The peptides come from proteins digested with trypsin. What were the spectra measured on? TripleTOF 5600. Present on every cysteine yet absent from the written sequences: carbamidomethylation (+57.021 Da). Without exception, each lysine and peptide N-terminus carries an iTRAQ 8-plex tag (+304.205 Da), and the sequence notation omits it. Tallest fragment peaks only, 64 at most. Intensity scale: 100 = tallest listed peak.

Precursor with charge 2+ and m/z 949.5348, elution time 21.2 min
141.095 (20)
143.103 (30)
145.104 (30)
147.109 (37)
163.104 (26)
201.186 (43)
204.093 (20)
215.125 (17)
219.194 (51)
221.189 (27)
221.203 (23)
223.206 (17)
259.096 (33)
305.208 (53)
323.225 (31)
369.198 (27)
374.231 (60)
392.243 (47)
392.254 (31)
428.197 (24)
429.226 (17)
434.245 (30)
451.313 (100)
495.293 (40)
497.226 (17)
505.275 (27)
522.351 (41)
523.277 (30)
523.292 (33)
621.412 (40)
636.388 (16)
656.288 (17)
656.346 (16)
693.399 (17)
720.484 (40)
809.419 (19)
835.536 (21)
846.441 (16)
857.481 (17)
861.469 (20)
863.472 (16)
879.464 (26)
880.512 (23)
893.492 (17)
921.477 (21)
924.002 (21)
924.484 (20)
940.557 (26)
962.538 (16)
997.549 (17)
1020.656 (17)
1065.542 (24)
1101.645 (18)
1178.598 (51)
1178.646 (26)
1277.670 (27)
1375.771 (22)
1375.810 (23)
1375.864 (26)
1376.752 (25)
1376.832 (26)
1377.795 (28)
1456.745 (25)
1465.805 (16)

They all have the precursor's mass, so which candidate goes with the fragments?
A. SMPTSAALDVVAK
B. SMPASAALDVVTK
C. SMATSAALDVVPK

Option A. The b and y ion matches total 12 for A, 4 for B and 5 for C.

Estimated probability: 90%
Annotated peaks: y1 (451.31); y2 (522.35); y3 (621.41); y4 (720.48); y5 (835.54); y11 (1375.81); b1 (392.24); b2 (523.29); b6 (879.46); b9 (1178.60); b10 (1277.67); b11 (1376.75); b2-H2O (505.28); a2 (495.29); p-H2O²⁺ (940.56)